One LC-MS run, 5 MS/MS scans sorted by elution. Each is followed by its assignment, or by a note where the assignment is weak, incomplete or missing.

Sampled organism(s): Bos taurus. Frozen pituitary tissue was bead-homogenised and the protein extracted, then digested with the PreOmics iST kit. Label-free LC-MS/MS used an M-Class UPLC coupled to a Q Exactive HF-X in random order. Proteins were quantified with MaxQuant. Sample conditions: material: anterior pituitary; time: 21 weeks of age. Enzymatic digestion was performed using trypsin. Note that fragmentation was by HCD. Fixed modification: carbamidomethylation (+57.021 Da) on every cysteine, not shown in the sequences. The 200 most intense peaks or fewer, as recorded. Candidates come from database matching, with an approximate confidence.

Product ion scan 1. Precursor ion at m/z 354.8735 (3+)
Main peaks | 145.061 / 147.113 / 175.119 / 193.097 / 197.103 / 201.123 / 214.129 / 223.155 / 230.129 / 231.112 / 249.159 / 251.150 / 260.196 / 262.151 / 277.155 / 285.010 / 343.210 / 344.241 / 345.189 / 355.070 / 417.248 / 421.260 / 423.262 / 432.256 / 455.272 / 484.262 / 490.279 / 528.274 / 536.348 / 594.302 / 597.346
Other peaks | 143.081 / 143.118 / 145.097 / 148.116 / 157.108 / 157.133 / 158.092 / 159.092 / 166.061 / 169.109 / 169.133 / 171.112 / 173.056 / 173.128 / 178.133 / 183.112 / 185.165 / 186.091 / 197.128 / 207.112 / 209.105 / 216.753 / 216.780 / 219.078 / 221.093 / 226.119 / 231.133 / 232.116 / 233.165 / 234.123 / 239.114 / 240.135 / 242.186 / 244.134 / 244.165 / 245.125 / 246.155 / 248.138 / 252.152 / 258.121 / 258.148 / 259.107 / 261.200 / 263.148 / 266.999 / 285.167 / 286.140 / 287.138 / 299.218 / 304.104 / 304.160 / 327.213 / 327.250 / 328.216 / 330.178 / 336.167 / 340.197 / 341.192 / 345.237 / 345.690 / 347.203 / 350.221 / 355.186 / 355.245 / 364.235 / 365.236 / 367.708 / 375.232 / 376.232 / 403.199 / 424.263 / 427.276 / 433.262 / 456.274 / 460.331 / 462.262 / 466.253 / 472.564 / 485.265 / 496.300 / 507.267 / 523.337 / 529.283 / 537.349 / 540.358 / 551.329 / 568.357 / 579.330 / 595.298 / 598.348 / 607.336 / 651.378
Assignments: 157.108 (y1-18), 158.092 (y1-17), 175.119 (y1), 223.155 (a2), 251.150 (b2), 252.152 (b2 iso1), 287.138 (y2-17), 304.160 (y2), 350.221 (b3), 417.248 (y3), 421.260 (b4), 466.253 (y8-18^2+), 528.274 (y4-17), 529.283 (y4-17 iso1)
Best match: LHVAPQLER (confidence 85%); or anything else (confidence 15%)
Formula: C47H79N15O13; Share of listed intensity explained: 16%; From protein: Polynucleotide kinase 3'-phosphatase (PNKP, A0AAA9TS03); Protein positions: 492-500
Another precursor seems to contribute: GRLQILHIHTAR (4+), giving 214.129 (b2), 246.155 (y2), 327.213 (b3), 347.203 (y3), 455.272 (b4), 484.262 (y4), 568.357 (b5), 597.346 (y5)

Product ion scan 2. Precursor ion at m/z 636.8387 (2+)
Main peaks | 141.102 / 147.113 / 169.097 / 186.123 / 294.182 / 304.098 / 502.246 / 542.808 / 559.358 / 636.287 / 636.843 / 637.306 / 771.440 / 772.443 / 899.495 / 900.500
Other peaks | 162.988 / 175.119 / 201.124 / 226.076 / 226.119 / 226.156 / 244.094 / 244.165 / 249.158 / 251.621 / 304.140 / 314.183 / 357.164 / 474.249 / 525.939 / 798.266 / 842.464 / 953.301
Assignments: no ion series assigned
Best match: no reliable match

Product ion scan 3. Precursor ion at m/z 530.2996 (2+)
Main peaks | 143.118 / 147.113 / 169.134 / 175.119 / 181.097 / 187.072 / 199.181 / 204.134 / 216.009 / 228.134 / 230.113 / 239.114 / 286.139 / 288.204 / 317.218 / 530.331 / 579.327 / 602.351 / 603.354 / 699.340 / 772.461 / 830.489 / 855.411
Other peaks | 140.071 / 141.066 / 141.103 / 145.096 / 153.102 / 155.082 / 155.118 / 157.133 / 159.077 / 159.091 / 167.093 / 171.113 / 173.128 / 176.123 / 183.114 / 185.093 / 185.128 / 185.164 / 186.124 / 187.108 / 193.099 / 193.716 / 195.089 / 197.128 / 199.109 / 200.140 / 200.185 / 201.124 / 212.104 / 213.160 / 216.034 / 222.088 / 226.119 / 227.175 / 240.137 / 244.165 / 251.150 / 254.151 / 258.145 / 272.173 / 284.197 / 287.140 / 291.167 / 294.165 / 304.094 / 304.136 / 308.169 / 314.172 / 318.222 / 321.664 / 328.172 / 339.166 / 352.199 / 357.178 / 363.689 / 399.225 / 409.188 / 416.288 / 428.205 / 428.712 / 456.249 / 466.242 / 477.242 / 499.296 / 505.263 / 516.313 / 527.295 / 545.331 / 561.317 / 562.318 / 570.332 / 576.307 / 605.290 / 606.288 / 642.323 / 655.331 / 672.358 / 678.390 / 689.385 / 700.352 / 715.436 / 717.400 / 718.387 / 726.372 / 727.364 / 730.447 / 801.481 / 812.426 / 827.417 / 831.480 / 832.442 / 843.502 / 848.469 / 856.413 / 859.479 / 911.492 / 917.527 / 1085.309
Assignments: 175.119 (y1), 176.123 (y1 iso1), 212.104 (b2-18), 230.113 (b2), 272.173 (y2), 499.296 (y4), 570.332 (y5), 717.400 (y6), 830.489 (y7)
Best match: TQLFALNPR (confidence 85%); or anything else (confidence 15%)
Formula: C48H78N14O13; Share of listed intensity explained: 9%

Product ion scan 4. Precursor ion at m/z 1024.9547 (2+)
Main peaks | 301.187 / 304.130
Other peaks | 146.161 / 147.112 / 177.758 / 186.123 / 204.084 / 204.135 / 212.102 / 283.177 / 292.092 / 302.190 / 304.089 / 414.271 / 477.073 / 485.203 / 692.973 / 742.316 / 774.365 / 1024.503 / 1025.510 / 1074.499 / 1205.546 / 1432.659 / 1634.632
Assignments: no ion series assigned
Best match: unidentified

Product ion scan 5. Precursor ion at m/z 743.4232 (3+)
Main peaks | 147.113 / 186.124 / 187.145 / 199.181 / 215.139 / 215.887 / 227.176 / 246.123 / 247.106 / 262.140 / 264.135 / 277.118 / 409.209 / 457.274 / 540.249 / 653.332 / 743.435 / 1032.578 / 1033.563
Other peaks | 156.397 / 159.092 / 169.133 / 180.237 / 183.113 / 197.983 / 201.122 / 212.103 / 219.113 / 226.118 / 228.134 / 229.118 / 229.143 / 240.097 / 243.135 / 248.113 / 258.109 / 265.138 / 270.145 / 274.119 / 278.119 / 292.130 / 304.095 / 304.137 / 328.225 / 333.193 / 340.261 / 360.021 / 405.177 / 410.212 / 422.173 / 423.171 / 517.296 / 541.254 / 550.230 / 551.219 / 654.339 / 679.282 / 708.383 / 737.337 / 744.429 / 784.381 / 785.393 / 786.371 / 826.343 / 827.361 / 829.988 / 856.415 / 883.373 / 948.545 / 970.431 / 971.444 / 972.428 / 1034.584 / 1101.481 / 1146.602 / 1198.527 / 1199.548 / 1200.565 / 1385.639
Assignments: 147.113 (y1), 187.145 (a2), 215.139 (b2), 229.143 (y4^2+), 328.225 (b3), 457.274 (b4), 948.545 (y8), 1032.578 (b19-18^2+)
Best match: TLLENPGELSLLSYIKPNVK (confidence 40%); or anything else (confidence 60%)
Another precursor seems to contribute: QYFEQFGKVEDAMLMFDK (3+), giving 262.140 (y2), 292.130 (b2), 409.209 (y3), 540.249 (y4), 653.332 (y5), 784.381 (y6)